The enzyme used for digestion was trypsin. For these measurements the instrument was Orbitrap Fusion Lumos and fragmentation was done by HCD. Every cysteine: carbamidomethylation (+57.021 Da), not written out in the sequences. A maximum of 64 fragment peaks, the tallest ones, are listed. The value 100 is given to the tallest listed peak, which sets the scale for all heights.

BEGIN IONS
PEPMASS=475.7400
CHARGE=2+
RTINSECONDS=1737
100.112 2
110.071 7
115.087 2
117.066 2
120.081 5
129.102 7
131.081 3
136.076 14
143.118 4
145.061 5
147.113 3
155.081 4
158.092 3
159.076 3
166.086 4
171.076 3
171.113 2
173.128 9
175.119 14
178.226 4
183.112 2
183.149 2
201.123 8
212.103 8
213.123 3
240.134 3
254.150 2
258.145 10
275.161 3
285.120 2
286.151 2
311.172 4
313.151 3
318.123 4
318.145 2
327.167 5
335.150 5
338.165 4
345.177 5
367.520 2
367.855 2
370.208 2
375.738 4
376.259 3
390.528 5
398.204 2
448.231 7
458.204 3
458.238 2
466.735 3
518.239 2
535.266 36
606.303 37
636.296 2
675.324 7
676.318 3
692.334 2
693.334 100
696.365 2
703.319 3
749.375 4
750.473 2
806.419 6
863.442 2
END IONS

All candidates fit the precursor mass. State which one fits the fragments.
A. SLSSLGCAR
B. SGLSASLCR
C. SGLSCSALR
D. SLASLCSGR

Choose B, SGLSASLCR.

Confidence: very strong, 99%
Ions assigned: 175.119 y1; 335.150 y2; 448.231 y3; 535.266 y4; 606.303 y5; 693.334 y6; 806.419 y7; 863.442 y8; 145.061 b2; 258.145 b3; 345.177 b4; 158.092 y1-NH3; 318.123 y2-NH3; 518.239 y4-NH3; 675.324 y6-H2O; 338.165 y6-H2O++; 240.134 b3-H2O; 327.167 b4-H2O; 398.204 b5-H2O; 117.066 a2; 466.735 parent-H2O++; 131.081 int(SA-CO); 143.118 int(GL-CO); 159.076 int(SA); 171.113 int(GL); 173.128 int(LS-CO); 183.112 int(LS-H2O); 201.123 int(LS)